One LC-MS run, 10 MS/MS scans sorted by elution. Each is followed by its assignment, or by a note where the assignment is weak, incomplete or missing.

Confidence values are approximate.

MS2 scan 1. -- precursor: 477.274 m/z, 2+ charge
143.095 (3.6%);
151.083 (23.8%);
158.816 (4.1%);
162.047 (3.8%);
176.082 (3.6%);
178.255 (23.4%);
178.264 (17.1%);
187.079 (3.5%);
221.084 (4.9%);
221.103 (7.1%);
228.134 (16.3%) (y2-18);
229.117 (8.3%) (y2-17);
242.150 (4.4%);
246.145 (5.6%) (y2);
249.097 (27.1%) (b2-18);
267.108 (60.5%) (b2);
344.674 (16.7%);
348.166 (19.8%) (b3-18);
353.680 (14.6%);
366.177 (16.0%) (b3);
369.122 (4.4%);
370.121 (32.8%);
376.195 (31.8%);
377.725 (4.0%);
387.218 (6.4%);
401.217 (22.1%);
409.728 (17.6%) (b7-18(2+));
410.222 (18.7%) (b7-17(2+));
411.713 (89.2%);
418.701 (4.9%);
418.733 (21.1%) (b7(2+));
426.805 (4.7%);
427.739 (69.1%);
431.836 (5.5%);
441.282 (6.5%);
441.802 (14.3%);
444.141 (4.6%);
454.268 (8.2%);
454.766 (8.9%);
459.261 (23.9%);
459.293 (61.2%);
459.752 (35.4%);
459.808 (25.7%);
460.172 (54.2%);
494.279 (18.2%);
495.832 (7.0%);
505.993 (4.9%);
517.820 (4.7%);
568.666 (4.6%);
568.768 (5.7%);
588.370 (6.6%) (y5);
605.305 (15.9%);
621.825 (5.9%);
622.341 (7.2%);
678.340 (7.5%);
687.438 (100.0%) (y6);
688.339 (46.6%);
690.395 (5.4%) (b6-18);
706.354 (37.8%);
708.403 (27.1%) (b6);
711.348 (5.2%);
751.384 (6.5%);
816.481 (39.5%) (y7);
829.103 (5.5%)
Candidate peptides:
- HEVKTLQV - 0.98
Molecular formula: C42H72N12O13
Calculated monoisotopic mass: 952.5342 Da
Matched intensity: 32%
Species: Homo sapiens

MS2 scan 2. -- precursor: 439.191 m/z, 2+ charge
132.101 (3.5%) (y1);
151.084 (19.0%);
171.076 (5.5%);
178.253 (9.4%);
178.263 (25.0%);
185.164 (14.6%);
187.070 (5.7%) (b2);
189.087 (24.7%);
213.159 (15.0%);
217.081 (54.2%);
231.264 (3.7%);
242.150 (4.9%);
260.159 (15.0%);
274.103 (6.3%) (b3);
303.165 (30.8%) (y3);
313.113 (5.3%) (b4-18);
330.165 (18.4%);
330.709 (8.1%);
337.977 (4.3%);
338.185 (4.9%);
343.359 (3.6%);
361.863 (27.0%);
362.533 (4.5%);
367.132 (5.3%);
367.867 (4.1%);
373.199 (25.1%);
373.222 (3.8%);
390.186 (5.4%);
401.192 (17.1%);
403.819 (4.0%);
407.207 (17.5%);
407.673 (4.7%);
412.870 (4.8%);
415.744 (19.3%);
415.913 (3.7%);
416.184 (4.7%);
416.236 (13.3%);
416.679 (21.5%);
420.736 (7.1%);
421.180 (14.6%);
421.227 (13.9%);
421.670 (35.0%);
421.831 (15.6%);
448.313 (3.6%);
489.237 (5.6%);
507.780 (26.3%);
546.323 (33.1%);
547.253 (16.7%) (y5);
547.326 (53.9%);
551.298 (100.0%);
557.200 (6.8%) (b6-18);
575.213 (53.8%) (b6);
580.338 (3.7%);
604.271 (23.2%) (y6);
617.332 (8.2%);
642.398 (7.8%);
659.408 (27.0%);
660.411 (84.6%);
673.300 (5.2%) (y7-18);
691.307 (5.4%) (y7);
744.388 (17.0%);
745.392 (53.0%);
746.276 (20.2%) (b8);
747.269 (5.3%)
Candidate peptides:
- GESGPM(+15.99)GNI - 0.80
Probably mixed in: SEIGTKQI [z=2] - 217.081 -> b2 | 260.159 -> y2 | 330.165 -> b3 | 546.323 -> y5 | 659.408 -> y6 | 744.388 -> b7

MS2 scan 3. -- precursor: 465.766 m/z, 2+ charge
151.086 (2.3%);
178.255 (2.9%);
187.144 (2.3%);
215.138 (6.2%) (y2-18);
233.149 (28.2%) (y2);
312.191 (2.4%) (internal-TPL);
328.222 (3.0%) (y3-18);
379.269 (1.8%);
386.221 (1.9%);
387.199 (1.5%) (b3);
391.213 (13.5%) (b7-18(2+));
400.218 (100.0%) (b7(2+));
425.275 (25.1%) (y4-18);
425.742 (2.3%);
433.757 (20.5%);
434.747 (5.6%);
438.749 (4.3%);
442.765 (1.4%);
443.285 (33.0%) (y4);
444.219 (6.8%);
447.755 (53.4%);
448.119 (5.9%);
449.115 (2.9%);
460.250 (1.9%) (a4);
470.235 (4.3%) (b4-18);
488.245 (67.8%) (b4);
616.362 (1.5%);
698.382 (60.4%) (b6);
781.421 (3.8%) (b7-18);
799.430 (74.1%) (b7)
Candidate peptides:
- RETTPLTI - 0.90
Molecular formula: C40H71N11O14
Calculated monoisotopic mass: 929.5182 Da
Matched intensity: 79%
Species: Homo sapiens

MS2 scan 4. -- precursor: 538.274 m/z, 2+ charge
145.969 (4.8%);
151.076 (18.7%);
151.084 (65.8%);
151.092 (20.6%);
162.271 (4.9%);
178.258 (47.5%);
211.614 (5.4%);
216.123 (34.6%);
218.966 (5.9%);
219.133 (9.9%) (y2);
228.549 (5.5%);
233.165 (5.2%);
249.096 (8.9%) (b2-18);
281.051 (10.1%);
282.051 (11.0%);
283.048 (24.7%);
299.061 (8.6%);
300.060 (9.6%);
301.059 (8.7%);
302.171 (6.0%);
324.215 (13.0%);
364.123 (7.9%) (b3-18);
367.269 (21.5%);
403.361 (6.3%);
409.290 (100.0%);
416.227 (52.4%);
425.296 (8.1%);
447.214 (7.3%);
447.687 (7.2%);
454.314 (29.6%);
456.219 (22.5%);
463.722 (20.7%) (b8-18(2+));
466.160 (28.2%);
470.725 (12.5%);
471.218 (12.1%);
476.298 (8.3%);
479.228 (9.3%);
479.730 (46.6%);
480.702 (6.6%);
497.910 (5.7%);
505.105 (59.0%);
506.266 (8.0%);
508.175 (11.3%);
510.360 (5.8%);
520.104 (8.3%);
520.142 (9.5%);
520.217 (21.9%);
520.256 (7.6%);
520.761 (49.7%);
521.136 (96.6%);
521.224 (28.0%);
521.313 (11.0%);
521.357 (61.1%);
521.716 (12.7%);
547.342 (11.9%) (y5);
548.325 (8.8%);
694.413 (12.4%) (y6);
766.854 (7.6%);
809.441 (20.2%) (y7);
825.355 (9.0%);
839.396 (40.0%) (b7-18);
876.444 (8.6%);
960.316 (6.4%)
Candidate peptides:
- EHDFSKISI - 0.70

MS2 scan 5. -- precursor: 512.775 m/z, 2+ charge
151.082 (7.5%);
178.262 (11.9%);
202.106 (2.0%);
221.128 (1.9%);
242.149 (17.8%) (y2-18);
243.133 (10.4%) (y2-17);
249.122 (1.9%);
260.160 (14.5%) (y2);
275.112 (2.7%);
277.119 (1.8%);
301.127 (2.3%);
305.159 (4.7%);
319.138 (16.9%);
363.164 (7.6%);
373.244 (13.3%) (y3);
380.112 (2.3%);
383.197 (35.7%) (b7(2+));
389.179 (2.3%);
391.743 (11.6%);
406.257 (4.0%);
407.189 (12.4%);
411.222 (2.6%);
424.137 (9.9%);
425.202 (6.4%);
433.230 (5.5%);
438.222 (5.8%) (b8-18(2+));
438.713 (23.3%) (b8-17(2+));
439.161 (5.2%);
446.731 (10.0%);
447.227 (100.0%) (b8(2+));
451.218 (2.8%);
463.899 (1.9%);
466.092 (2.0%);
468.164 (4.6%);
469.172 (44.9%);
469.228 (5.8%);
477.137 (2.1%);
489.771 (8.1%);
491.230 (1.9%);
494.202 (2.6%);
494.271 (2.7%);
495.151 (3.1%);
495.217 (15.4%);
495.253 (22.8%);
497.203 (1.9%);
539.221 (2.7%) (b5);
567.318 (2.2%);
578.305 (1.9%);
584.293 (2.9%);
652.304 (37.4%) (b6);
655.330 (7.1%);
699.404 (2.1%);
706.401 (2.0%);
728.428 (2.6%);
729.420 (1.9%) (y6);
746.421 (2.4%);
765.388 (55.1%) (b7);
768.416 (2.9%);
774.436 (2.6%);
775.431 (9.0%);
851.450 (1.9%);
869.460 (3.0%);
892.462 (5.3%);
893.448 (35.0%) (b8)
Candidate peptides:
- SHAENILQI - 0.90
Molecular formula: C44H73N13O15
Calculated monoisotopic mass: 1023.5349 Da
Matched intensity: 54%
Species: Homo sapiens

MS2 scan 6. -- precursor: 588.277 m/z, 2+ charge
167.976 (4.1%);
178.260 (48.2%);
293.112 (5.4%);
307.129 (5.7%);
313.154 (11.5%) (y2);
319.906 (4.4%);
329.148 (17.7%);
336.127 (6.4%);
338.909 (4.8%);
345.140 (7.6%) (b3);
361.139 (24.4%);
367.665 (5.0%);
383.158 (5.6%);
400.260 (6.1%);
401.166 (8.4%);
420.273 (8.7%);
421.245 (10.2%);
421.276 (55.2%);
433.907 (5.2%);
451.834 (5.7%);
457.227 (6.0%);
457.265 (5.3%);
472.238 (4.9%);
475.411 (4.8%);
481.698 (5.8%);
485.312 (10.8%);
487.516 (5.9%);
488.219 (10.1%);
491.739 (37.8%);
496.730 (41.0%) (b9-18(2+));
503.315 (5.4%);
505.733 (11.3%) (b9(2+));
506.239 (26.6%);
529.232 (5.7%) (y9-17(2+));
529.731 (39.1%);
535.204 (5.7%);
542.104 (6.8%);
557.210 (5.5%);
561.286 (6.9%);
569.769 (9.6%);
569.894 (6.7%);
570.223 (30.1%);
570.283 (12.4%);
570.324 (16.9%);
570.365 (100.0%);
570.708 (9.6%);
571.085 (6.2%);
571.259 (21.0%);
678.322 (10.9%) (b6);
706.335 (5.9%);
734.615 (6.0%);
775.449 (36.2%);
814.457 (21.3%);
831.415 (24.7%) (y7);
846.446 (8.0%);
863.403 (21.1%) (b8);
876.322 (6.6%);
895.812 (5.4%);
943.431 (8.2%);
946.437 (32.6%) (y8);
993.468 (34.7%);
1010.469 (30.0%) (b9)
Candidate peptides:
- TQDPHVNAFF - 0.80

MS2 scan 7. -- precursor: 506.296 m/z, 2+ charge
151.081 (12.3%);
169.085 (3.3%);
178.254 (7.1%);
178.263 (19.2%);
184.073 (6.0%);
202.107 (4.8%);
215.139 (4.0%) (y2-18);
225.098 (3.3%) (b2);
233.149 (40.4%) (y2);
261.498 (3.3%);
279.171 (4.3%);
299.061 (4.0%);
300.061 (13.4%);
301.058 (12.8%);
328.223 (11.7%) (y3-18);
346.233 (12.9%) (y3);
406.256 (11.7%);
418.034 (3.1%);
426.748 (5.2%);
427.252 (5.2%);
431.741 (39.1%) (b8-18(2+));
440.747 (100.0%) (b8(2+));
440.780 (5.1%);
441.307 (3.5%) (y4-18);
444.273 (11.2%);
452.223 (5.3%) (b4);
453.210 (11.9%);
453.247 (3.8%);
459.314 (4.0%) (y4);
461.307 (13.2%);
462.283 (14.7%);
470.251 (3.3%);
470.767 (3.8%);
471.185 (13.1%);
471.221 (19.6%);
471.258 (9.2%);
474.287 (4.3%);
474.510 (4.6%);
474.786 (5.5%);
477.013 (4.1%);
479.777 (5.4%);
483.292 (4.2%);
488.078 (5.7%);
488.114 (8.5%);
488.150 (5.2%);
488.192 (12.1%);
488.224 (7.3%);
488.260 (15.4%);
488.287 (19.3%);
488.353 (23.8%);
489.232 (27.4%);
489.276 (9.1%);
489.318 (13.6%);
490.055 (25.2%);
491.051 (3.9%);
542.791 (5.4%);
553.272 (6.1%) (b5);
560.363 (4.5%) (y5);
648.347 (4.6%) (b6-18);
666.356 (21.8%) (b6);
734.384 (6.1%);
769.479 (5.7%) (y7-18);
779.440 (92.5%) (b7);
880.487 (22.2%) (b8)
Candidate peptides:
- SHNLTLLTL - 0.95
Molecular formula: C45H78N12O14
Calculated monoisotopic mass: 1010.5760 Da
Matched intensity: 46%
Species: Homo sapiens

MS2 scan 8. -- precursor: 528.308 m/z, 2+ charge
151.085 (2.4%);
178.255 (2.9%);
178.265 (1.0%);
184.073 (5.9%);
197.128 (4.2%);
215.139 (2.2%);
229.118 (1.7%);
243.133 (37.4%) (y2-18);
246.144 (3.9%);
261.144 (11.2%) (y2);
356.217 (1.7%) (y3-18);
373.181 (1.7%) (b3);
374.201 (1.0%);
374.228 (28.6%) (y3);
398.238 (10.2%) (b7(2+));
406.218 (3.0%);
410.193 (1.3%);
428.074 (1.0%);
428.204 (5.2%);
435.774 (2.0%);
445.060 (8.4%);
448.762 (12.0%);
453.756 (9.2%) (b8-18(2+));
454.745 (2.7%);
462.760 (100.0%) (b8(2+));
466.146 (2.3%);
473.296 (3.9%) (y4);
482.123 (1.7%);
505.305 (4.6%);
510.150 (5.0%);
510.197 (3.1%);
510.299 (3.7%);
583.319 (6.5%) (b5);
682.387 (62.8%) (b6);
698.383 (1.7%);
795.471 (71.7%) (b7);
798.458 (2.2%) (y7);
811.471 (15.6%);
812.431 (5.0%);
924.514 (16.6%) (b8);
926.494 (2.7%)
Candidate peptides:
- TRDPLVIEL - 0.95
Molecular formula: C47H82N12O15
Calculated monoisotopic mass: 1054.6023 Da
Matched intensity: 77%
Species: Homo sapiens

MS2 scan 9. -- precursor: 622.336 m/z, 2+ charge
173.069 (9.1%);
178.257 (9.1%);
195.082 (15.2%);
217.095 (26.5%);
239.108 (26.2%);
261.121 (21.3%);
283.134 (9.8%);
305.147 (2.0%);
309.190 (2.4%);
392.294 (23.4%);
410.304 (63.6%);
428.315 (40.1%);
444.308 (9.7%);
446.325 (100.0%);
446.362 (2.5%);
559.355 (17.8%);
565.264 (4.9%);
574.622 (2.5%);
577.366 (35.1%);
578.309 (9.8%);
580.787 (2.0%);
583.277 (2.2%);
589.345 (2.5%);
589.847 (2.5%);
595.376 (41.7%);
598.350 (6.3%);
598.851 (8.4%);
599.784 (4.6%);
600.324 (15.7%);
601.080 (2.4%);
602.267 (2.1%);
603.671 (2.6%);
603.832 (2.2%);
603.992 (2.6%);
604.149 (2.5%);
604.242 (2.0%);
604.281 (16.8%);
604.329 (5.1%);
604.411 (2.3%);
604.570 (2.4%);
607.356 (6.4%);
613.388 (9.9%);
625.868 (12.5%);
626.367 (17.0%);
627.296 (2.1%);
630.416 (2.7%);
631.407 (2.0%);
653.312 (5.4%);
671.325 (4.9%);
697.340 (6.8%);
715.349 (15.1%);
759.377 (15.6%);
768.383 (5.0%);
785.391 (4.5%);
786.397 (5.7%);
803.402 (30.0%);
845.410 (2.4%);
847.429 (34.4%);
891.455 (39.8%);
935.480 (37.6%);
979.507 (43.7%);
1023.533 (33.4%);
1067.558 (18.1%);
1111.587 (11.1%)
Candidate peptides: unknown

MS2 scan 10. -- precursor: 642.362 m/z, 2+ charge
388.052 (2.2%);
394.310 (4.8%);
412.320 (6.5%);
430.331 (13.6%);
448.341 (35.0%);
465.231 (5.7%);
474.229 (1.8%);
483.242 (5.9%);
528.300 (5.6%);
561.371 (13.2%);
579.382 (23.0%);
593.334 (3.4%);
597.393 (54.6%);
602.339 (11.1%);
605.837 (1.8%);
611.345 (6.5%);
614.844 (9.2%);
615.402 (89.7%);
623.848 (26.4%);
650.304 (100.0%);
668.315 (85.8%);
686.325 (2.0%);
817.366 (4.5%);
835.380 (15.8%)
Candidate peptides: no reliable match

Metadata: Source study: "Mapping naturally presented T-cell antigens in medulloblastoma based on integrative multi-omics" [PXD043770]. The sample is from Homo sapiens. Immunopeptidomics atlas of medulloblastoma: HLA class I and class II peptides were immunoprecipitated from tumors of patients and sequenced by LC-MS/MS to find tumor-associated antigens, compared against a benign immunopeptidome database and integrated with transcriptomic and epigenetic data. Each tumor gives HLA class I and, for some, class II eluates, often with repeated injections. No protease was used to prepare these peptides. Instrument: Orbitrap Fusion Lumos; fragmentation: CID.